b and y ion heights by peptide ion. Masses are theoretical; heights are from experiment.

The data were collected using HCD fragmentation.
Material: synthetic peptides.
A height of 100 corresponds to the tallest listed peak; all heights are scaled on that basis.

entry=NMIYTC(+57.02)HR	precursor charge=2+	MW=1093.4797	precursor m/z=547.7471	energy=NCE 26
mz, Relative intensity [%], label
175.119, 4.8, y(1)
246.091, 50.9, b(2)
312.178, 4.0, y(2)
359.175, 32.0, b(3)
368.663, 4.3, y(5)^2+
425.205, 21.3, y(6)^2+
472.209, 7.1, y(3)
490.726, 10.0, y(7)^2+
522.238, 1.8, b(4)
573.256, 25.5, y(4)
736.320, 100.0, y(5)
849.404, 58.7, y(6)
920.375, 0.8, b(7)
980.444, 1.4, y(7)

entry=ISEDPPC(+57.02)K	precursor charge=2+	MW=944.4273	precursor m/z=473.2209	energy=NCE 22
mz, Relative intensity [%], label
147.113, 4.5, y(1)
201.123, 29.9, b(2)
307.143, 1.0, y(2)
330.166, 4.3, b(3)
373.163, 4.1, y(6)^2+
404.196, 3.3, y(3)
416.679, 5.7, y(7)^2+
445.193, 53.1, b(4)
501.249, 100.0, y(4)
542.246, 1.0, b(5)
616.276, 20.6, y(5)
745.319, 42.0, y(6)
799.329, 1.4, b(7)
832.351, 69.4, y(7)

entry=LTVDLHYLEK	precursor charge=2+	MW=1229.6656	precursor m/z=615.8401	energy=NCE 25
mz, Relative intensity [%], label
147.113, 18.1, y(1)
215.139, 56.5, b(2)
276.155, 12.0, y(2)
314.207, 0.7, b(3)
345.184, 0.8, y(5)^2+
389.239, 10.0, y(3)
401.727, 5.9, y(6)^2+
429.234, 17.5, b(4)
459.240, 11.9, y(7)^2+
508.774, 100.0, y(8)^2+
542.318, 4.3, b(5)
552.303, 25.1, y(4)
559.298, 89.0, y(9)^2+
679.377, 11.3, b(6)
689.362, 36.5, y(5)
802.446, 30.5, y(6)
842.441, 11.1, b(7)
917.473, 76.9, y(7)
955.525, 11.9, b(8)
1016.541, 95.7, y(8)
1084.567, 19.3, b(9)
1117.589, 22.4, y(9)

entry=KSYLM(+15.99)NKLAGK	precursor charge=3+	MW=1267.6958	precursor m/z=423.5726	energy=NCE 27
mz, Relative intensity [%], label
147.113, 10.4, y(1)
194.631, 1.2, y(4)^2+
204.134, 18.8, y(2)
216.134, 2.1, b(2)
258.679, 1.2, y(5)^2+
275.171, 19.0, y(3)
315.700, 2.8, y(6)^2+
379.198, 2.5, b(3)
388.255, 28.2, y(4)
389.218, 5.4, y(7)^2+
445.760, 27.2, y(8)^2+
492.282, 11.2, b(4)
497.773, 2.9, b(8)^2+
516.350, 5.5, y(5)
527.292, 25.0, y(9)^2+
533.292, 2.8, b(9)^2+
561.802, 9.6, b(10)^2+
570.808, 100.0, y(10)^2+
630.393, 11.8, y(6)
639.317, 2.1, b(5)
753.360, 4.3, b(6)
777.429, 15.1, y(7)
881.455, 1.9, b(7)
890.513, 11.1, y(8)

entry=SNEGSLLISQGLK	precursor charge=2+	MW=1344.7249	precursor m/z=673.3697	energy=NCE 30
mz, Relative intensity [%], label
147.113, 10.8, y(1)
202.082, 79.3, b(2)
260.197, 3.3, y(2)
317.218, 20.2, y(3)
331.125, 22.8, b(3)
388.146, 8.6, b(4)
445.277, 11.1, y(4)
475.178, 4.3, b(5)
532.309, 91.8, y(5)
588.262, 5.4, b(6)
645.393, 89.8, y(6)
701.346, 9.8, b(7)
758.477, 100.0, y(7)
814.430, 3.3, b(8)
871.561, 53.4, y(8)
958.593, 36.9, y(9)
1015.615, 93.6, y(10)
1144.657, 40.8, y(11)

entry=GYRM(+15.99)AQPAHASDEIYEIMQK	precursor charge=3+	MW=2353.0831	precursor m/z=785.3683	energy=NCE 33
mz, Relative intensity [%], label
136.075, 77.6, imm(Y)
147.113, 60.9, y(1)
275.171, 27.0, y(2)
377.193, 8.8, b(3)
406.205, 55.0, y(6)^2+
406.212, 55.0, y(3)
446.211, 9.1, b(8)^2+
514.740, 57.5, b(9)^2+
519.296, 13.7, y(4)
550.259, 37.6, b(10)^2+
648.339, 12.7, y(5)
651.288, 31.7, b(12)^2+
715.810, 85.4, b(13)^2+
723.324, 45.0, b(6)
732.345, 35.3, y(12)^2+
772.352, 57.9, b(14)^2+
811.402, 16.0, y(6)
853.883, 37.8, b(15)^2+
891.414, 87.2, b(8)
918.404, 100.0, b(16)^2+
974.947, 29.6, b(17)^2+
1255.588, 36.7, y(10)
1326.625, 33.6, y(11)

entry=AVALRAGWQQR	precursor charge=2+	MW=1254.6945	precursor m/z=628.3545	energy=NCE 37
mz, Relative intensity [%], label
171.113, 93.5, b(2)
175.119, 82.2, y(1)
242.150, 72.5, b(3)
303.178, 11.9, y(2)
355.234, 5.2, b(4)
431.236, 9.3, y(3)
451.241, 9.0, y(7)^2+
507.783, 6.8, y(8)^2+
511.335, 18.0, b(5)
543.302, 11.0, y(9)^2+
582.372, 6.4, b(6)
592.836, 5.1, y(10)^2+
617.315, 8.9, y(4)
639.394, 12.9, b(7)
674.337, 53.5, y(5)
745.374, 100.0, y(6)
825.473, 26.5, b(8)
953.532, 32.4, b(9)
1081.590, 16.6, b(10)

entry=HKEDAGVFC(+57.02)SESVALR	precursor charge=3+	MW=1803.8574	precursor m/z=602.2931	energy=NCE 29
mz, Relative intensity [%], label
175.119, 24.1, y(1)
266.161, 5.6, b(2)
288.203, 6.3, y(2)
359.240, 18.1, y(3)
369.182, 14.4, b(7)^2+
442.717, 9.2, b(8)^2+
458.309, 16.6, y(4)
461.227, 12.6, y(8)^2+
534.761, 15.8, y(9)^2+
545.341, 46.5, y(5)
581.268, 9.8, b(5)
584.295, 7.9, y(10)^2+
638.289, 19.0, b(6)
648.324, 17.5, y(12)^2+
674.383, 34.4, y(6)
737.358, 57.8, b(7)
761.415, 100.0, y(7)
884.426, 16.0, b(8)
921.446, 58.8, y(8)
1068.514, 21.2, y(9)

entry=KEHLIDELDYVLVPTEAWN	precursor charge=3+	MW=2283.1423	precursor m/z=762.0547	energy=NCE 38
mz, Relative intensity [%], label
133.061, 100.0, y(1)
319.140, 19.1, y(2)
395.204, 14.4, b(3)
433.224, 19.3, b(7)^2+
489.766, 15.8, b(8)^2+
508.288, 27.7, b(4)
547.280, 93.5, b(9)^2+
621.372, 28.6, b(5)
628.812, 89.0, b(10)^2+
678.346, 69.7, b(11)^2+
717.320, 13.8, y(6)
734.888, 21.5, b(12)^2+
736.399, 36.0, b(6)
865.441, 19.7, b(7)
978.525, 29.9, b(8)
1093.552, 73.9, b(9)
1256.616, 51.7, b(10)
1355.684, 23.3, b(11)
1468.768, 15.7, b(12)

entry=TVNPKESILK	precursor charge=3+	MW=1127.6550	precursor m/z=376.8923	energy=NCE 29
mz, Relative intensity [%], label
147.113, 100.0, y(1)
201.123, 39.7, b(2)
260.197, 26.3, y(2)
315.166, 7.7, b(3)
407.755, 82.9, y(7)^2+
460.313, 8.9, y(4)
464.777, 50.0, y(8)^2+
514.311, 23.6, y(9)^2+
589.356, 31.5, y(5)
669.357, 7.9, b(6)
717.451, 16.7, y(6)
814.503, 44.1, y(7)

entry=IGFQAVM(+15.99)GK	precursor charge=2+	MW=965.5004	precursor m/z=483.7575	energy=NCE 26
mz, Relative intensity [%], label
147.113, 1.8, y(1)
171.113, 22.3, b(2)
204.134, 8.9, y(2)
318.181, 9.6, b(3)
325.171, 5.8, y(6)^2+
351.170, 16.1, y(3)
398.705, 42.7, y(7)^2+
427.215, 4.2, y(8)^2+
446.240, 6.9, b(4)
450.238, 23.0, y(4)
517.277, 3.3, b(5)
521.275, 67.2, y(5)
616.345, 1.6, b(6)
649.334, 42.3, y(6)
763.381, 1.6, b(7)
796.402, 25.2, y(7)
853.424, 100.0, y(8)

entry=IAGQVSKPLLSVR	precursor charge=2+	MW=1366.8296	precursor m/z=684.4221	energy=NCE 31
mz, Relative intensity [%], label
175.119, 3.9, y(1)
185.128, 5.9, b(2)
361.219, 1.8, y(3)
370.208, 7.2, b(4)
469.277, 2.5, b(5)
474.303, 1.5, y(4)
592.362, 11.9, y(11)^2+
627.880, 9.3, y(12)^2+
684.440, 100.0, y(6)
812.535, 4.8, y(7)
899.567, 22.2, y(8)
998.636, 11.0, y(9)
1183.716, 3.7, y(11)

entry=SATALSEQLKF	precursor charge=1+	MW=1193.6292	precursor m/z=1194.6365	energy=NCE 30
mz, Relative intensity [%], label
260.124, 21.4, b(3)
294.181, 53.1, y(2)
331.161, 84.3, b(4)
407.265, 17.1, y(3)
444.245, 100.0, b(5)
531.277, 49.8, b(6)
535.324, 49.4, y(4)
660.320, 37.9, b(7)
664.366, 25.6, y(5)
751.398, 54.2, y(6)
788.378, 67.6, b(8)
864.483, 27.4, y(7)
901.463, 61.9, b(9)
935.520, 19.1, y(8)
1029.557, 9.7, b(10)
1036.567, 16.3, y(9)